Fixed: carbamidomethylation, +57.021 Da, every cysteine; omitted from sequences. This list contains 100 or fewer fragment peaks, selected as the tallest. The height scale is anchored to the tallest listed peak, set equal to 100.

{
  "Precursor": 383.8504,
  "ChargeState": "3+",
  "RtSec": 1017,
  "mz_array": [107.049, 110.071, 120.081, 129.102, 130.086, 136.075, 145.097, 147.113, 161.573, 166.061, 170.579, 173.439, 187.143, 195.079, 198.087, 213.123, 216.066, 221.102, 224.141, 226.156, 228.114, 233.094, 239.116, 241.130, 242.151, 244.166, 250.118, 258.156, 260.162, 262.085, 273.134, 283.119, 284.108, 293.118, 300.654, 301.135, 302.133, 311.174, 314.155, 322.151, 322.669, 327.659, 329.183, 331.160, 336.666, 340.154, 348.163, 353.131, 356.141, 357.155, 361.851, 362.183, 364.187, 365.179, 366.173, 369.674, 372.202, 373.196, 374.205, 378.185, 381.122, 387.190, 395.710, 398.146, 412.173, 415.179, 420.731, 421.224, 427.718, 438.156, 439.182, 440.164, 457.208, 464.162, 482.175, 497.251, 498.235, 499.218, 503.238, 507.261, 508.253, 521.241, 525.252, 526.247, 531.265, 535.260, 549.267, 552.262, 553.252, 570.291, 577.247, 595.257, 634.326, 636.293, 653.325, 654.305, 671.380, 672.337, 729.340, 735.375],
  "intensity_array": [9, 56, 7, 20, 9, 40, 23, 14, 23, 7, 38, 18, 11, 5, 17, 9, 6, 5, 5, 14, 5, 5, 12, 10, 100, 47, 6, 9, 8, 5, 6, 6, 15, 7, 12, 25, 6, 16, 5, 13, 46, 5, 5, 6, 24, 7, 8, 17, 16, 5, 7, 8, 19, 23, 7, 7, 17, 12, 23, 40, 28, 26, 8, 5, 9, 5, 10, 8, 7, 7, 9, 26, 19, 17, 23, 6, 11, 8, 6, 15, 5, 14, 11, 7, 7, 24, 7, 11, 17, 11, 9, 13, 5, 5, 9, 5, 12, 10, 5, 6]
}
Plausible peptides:
- NYHTLM[Dioxidation]NPK (likely, 70%)
- something unlisted (long shot, 30%)
Measured neutral mass: 1148.529 Da
Peak annotations: 147.113 is y1, 244.166 is y2, 521.241 is y4, 634.326 is y5, 735.375 is y6, 415.179 is b3, 129.102 is y1-H2O, 130.086 is y1-NH3, 226.156 is y2-H2O, 427.718 is y7-H2O²⁺, 398.146 is b3-NH3, 250.118 is a2, 110.071 is imm. H, 136.075 is imm. Y

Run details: The sample analysed here came from Fusobacterium nucleatum subsp. nucleatum ATCC 23726. Recorded for this sample: strain: ATCC 23726. Enzymatic digestion was performed using trypsin. These are HCD spectra acquired on Orbitrap Fusion.